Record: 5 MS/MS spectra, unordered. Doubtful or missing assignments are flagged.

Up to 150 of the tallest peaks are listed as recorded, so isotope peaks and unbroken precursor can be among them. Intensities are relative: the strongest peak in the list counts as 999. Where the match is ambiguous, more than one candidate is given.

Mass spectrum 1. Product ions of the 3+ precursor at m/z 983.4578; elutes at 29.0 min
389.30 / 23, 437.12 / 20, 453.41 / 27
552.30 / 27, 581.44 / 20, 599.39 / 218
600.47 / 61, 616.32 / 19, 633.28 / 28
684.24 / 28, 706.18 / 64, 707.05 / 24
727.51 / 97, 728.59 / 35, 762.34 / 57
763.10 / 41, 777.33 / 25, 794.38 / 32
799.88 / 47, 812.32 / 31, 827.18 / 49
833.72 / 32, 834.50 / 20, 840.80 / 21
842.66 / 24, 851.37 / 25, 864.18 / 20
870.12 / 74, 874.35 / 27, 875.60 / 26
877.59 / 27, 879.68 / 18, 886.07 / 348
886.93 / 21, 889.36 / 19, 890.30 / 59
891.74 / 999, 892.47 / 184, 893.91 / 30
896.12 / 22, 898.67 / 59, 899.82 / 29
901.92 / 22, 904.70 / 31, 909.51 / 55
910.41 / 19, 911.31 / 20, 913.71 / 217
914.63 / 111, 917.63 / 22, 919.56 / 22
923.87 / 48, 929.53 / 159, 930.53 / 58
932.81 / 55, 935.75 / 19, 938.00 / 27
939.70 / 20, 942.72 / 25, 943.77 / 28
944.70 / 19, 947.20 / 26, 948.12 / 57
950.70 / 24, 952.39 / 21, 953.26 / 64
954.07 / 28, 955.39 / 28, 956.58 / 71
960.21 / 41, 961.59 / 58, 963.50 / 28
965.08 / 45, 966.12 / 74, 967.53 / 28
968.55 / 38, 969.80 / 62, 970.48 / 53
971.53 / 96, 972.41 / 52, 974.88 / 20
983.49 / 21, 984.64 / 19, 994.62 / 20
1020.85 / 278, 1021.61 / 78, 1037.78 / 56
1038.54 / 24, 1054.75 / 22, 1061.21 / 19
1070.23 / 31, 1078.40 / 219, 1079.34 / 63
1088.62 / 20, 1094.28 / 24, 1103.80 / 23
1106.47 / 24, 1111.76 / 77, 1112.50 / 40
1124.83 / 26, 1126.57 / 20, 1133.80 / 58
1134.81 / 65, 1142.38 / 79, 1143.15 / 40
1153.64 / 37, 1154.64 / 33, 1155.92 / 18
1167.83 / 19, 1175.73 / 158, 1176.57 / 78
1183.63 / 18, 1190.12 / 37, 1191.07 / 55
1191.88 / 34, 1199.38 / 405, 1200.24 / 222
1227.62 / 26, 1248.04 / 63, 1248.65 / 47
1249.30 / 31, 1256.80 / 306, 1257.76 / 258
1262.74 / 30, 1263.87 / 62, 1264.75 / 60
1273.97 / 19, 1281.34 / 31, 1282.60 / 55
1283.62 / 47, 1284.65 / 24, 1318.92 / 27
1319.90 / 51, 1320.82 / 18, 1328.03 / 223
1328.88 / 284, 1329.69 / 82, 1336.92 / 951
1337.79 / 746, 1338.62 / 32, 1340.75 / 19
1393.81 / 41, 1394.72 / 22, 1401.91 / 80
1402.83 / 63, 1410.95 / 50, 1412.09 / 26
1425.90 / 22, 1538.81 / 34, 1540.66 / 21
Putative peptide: YIC(cam)DNQDTISSKLKEC(triox)C(cam)DKPLLEK [fairly high]
Error: -3.3 ppm
Matched intensity: 38%
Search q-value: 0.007
Species: Bos taurus
Assignments: 891.74 y22^3 or b22^3; 1336.92 y22^2 or b22^2; 1199.38 y20^2; 1256.80 y21^2; 1020.85 y17^2; 1078.40 y18^2; 599.39 y5; 913.71 y15^2; 1175.73 b19^2; 727.51 y6; 600.47 y5 isotope; 1282.60 y10; 1283.62 y10 isotope; 1153.64 y9; 728.59 y6 isotope; 1538.81 b13; 1154.64 y9 isotope; 794.38 b6; 552.30 b4; 389.30 y3; 437.12 b3

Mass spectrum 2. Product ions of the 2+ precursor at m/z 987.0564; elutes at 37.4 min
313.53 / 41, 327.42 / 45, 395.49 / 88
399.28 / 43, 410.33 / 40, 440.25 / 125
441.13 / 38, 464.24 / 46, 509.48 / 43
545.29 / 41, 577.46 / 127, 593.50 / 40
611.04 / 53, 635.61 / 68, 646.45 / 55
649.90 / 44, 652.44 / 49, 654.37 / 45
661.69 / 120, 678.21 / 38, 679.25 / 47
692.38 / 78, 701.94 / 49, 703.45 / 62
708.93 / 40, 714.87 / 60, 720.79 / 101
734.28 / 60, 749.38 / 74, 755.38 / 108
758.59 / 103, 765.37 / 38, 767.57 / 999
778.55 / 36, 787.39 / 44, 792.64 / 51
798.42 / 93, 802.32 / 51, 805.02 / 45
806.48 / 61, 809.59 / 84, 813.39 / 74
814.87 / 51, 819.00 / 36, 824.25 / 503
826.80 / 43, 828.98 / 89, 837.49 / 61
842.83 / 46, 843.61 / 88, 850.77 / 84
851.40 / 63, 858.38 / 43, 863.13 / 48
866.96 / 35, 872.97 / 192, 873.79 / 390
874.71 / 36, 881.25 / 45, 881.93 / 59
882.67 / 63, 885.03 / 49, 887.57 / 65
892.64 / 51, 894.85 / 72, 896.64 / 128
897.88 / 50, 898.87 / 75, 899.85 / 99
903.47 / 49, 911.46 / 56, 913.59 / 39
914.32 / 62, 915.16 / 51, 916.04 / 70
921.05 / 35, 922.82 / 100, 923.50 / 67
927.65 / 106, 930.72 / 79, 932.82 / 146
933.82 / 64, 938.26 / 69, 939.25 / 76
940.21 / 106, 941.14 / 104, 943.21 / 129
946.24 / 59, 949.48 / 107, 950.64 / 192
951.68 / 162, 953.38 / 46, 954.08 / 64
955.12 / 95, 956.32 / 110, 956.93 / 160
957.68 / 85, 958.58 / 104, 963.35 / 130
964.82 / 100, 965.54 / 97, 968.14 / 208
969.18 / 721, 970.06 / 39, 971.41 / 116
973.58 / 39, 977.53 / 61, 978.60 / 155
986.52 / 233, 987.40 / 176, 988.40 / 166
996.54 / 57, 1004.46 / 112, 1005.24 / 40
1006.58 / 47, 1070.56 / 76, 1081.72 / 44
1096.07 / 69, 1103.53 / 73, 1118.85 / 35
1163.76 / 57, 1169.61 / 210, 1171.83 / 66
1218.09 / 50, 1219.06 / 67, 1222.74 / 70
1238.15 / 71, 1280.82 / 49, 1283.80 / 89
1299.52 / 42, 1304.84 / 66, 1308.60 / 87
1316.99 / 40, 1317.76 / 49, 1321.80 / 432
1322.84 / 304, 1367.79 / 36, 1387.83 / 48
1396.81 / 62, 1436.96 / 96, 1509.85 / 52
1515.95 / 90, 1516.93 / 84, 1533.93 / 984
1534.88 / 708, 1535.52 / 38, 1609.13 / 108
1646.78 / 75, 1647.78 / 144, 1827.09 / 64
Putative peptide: GAVVLPN(deam)GTGKSQSVLVFAK [high]
Error: -0.5 ppm
Matched intensity: 36%
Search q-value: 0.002
Species: Staphylococcus aureus
Assignments: 767.57 y15^2; 1533.93 y15; 1534.88 y15 isotope; 824.25 y16^2; 1321.80 y13; 873.79 y17^2; 1322.84 y13 isotope; 577.46 y5; 440.25 b5; 661.69 y13^2; 958.58 y19^2; 758.59 y15-18^2; 1436.96 y14; 1515.95 y15-18; 1516.93 y15-18 isotope; 692.38 b8-17; 1304.84 y13-17; 1396.81 b15; 977.53 b11-18; 1163.76 y11; 1509.85 b16; 652.44 b7; 464.24 y4; 509.48 a6; 441.13 b5 isotope

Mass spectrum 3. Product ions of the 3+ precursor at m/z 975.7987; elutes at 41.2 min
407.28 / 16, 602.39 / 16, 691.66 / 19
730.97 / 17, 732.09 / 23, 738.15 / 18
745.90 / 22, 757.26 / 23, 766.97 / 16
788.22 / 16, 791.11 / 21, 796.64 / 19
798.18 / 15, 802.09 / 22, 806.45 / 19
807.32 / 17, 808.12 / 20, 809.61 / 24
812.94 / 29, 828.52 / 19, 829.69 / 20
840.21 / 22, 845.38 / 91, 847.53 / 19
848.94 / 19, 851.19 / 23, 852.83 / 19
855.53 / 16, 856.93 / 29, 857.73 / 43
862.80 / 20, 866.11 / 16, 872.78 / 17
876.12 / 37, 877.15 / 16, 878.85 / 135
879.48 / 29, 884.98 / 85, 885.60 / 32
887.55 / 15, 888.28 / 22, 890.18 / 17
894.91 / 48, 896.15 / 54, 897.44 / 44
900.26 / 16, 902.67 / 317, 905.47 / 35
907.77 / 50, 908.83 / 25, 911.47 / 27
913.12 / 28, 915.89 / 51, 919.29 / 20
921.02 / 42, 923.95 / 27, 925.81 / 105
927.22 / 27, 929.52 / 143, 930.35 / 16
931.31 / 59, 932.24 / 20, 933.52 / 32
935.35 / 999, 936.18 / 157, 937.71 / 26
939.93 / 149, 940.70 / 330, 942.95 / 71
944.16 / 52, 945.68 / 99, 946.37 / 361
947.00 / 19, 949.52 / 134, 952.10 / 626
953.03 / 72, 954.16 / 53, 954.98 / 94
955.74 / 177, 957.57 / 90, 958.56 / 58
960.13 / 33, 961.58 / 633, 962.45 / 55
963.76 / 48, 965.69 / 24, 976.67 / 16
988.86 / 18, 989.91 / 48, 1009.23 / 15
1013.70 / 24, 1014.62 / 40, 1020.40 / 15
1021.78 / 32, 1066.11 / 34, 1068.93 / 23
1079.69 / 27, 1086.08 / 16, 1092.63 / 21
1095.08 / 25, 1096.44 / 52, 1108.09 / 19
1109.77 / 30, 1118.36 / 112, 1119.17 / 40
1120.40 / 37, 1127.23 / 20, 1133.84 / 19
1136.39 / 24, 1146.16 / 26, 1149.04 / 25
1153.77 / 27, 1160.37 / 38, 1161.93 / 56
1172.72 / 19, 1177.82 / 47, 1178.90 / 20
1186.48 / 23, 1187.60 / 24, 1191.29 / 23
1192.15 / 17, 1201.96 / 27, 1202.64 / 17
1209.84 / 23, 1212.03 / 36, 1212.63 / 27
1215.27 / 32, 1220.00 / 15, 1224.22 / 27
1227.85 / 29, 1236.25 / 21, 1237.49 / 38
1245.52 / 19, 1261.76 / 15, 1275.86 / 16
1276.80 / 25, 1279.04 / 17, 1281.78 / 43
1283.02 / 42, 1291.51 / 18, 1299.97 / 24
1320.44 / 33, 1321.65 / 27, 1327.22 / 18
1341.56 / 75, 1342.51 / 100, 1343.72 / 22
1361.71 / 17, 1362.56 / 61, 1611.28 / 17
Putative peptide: unknown

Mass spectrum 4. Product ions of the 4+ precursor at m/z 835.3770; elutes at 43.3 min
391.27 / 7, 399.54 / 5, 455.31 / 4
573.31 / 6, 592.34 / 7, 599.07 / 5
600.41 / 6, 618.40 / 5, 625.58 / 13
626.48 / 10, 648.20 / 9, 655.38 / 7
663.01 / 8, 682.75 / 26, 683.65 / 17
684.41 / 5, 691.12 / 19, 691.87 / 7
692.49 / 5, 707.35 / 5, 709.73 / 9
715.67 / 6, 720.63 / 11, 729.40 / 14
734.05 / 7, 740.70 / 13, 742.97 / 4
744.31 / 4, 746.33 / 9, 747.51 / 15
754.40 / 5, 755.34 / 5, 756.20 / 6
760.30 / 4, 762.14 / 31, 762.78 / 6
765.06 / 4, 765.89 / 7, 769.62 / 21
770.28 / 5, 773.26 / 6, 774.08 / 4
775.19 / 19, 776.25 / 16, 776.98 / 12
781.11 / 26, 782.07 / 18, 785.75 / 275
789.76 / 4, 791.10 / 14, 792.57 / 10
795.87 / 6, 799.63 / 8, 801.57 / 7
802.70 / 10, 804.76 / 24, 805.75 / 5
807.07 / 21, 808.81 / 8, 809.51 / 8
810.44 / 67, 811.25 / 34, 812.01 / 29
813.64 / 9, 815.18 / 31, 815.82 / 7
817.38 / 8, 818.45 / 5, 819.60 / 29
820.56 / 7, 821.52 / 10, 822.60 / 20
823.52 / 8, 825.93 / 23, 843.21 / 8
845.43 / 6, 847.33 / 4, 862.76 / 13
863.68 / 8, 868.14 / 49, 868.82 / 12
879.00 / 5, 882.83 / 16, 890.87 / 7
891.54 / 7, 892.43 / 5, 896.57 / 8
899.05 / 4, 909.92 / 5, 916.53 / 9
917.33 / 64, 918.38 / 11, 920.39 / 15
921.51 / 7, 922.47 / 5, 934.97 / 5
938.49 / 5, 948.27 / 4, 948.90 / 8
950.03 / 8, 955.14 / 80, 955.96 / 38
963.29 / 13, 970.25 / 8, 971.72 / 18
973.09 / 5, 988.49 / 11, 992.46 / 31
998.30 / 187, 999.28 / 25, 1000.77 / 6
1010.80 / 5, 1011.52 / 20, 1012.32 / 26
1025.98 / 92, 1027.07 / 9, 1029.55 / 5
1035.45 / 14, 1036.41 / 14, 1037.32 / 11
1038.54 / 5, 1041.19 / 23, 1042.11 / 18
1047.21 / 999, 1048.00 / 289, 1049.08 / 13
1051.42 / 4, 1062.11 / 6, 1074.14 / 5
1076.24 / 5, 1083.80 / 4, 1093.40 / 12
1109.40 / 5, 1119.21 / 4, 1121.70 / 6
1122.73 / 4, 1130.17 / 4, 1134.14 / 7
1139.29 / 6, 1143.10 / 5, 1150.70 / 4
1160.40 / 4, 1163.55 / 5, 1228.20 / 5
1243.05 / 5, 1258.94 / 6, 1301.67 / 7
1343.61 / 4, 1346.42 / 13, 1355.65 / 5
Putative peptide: TVM(ox)ENFVAFVDKC(cam)C(cam)AADDKEAC(pam)FAVEGPK [medium]
Assignments: 1047.21 y27^3; 762.14 y20^3; 992.46 y9; 682.75 y12^2

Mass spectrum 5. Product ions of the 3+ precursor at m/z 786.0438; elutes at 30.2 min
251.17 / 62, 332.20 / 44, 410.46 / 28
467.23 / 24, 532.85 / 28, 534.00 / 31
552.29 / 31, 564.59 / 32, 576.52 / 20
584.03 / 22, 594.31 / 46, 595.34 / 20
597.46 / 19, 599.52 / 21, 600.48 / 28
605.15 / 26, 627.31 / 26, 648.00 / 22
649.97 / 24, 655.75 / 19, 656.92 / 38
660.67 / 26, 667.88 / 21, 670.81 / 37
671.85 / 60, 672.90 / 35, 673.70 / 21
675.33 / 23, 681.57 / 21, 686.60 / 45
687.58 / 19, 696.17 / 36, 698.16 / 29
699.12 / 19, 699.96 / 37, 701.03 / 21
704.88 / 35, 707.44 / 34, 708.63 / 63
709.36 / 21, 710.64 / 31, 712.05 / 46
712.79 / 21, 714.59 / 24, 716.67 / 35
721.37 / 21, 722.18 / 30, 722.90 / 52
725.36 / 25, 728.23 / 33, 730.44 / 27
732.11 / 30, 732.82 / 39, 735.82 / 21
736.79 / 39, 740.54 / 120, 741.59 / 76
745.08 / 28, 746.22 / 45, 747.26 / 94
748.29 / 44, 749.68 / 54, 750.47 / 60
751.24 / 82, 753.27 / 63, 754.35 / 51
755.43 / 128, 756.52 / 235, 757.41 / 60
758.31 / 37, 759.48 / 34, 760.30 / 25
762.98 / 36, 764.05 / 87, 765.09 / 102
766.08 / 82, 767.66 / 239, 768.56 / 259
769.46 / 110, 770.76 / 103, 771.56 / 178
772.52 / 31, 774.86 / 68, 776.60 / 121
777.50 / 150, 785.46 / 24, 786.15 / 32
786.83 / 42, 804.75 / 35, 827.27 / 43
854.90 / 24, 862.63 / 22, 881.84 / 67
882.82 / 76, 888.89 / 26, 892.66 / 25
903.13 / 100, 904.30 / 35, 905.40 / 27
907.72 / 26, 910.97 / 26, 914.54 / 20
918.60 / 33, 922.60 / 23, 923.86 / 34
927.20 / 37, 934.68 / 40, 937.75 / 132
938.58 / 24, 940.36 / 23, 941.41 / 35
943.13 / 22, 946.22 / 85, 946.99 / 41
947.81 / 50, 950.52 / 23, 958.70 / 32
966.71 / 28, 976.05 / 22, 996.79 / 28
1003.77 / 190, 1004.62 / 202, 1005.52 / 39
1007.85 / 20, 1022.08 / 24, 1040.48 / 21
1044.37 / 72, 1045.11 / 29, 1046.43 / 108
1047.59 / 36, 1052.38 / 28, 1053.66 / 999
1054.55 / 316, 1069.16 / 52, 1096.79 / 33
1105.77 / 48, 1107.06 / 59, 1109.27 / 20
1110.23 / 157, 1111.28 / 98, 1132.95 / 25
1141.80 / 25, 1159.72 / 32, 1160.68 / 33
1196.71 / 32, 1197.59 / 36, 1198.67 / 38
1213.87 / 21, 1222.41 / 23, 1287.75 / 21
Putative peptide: HLVDEPQNLIKQNC(cam)DQ(deam)FEK [fairly high]
Error: -2.9 ppm
Matched intensity: 27%
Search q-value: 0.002
Species: Bos taurus
Assignments: 1053.66 y17^2; 756.52 b13-18^2; 1003.77 y16^2; 1110.23 y18^2; 740.54 y18^3; 1046.43 b9; 903.13 b15^2; 946.22 y15^2; 251.17 b2; 594.31 b5; 827.27 y6; 1047.59 b9 isotope; 1197.59 y9; 941.41 y7; 552.29 y4; 1287.75 b11; 595.34 b5 isotope

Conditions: organism=Staphylococcus aureus. The study examines how Staphylococcus aureus forms biofilms in vivo, where albumin is a major matrix component. Proteins from wild-type and sortase A (srtA) deletion mutant cell extracts were pulled down with albumin-conjugated beads, in triplicate, to find cell wall proteins that bind albumin. Sample details: genotype: wild type; treatment: albumin bait; extract: albumin pull-down. Proteins were cut into peptides with trypsin. Spectra from LTQ Orbitrap Elite, fragmentation method CID. Low-resolution MS/MS; allow 0.5 m/z on fragment masses.